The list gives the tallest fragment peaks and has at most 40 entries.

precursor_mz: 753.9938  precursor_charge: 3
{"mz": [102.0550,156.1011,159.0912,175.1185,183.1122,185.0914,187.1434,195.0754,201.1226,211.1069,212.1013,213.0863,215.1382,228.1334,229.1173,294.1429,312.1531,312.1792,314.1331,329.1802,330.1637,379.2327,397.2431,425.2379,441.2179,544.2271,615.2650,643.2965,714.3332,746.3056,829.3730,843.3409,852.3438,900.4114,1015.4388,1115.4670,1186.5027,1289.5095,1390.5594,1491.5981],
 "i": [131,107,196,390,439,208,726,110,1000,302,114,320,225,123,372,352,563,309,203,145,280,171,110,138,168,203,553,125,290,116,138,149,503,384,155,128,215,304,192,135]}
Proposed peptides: {"EVTINPDTTCGNDWVC(pam)EHR": "75%"}
Fragment assignments:
a1: 102.0550
W immonium: 159.0912
y1: 175.1185
int(PD-CO): 185.0914
int(TI-CO): 187.1434
a2: 201.1226
b2-H2O: 211.1069
int(NP): 212.1013
int(PD): 213.0863
int(TI): 215.1382
int(IN): 228.1334
b2: 229.1173
b3-H2O: 312.1531
y2: 312.1792
int(PDT): 314.1331
int(TIN): 329.1802
b3: 330.1637
b4-H2O: 425.2379
y3: 441.2179
y4: 615.2650
y5: 714.3332
y12 2+: 746.3056
y14-H2O 2+: 843.3409
y14 2+: 852.3438
y6: 900.4114
y7: 1015.4388
y9: 1186.5027
y10: 1289.5095
y11: 1390.5594
y12: 1491.5981

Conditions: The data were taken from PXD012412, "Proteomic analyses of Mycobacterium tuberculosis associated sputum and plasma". Organisms in this study: Mycobacterium tuberculosis and Homo sapiens. The sample: extract: FASP tryptic digest. Proteolysis: trypsin. Instrument: Q Exactive; fragmentation: HCD.